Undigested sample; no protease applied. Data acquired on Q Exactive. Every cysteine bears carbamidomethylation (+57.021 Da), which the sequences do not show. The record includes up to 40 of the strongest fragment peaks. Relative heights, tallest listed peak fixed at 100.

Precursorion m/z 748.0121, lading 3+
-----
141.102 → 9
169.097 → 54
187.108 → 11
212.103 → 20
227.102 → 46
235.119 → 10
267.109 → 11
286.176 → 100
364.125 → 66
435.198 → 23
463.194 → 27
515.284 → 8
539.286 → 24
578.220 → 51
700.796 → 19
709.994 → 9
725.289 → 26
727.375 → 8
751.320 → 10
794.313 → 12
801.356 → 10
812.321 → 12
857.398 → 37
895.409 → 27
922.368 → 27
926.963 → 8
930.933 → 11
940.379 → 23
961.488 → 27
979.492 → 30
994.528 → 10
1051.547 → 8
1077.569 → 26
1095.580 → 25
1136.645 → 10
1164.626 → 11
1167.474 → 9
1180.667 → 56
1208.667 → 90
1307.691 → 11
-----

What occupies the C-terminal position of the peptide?
P = proline.

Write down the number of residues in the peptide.
Residue count: 19.

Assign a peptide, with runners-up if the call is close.
(-17.03)-QDHVDFSQPEPHTVLFHEP, 99%

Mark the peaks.
227.102,y2-H2O
235.119,internal PH
267.109,internal HE
364.125,b3
435.198,a4
463.194,b4
578.220,b5
700.796,b12²⁺
725.289,b6
751.320,b13²⁺
794.313,b7-H2O
812.321,b7
857.398,b15²⁺
922.368,b8-H2O
930.933,b16²⁺
940.379,b8
961.488,y8-H2O
979.492,y8

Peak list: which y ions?
y8.

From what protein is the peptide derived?
Semaphorin-7A (Sema7a, Q9QUR8, Mus musculus), residues 61 to 79.

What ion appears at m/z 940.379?
The ion observed at m/z 940.379 is b8. It represents the first 8 residues (QDHVDFSQ), charge 1+.

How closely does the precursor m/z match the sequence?
Theoretical m/z = 748.0115, thus error = +0.8 ppm.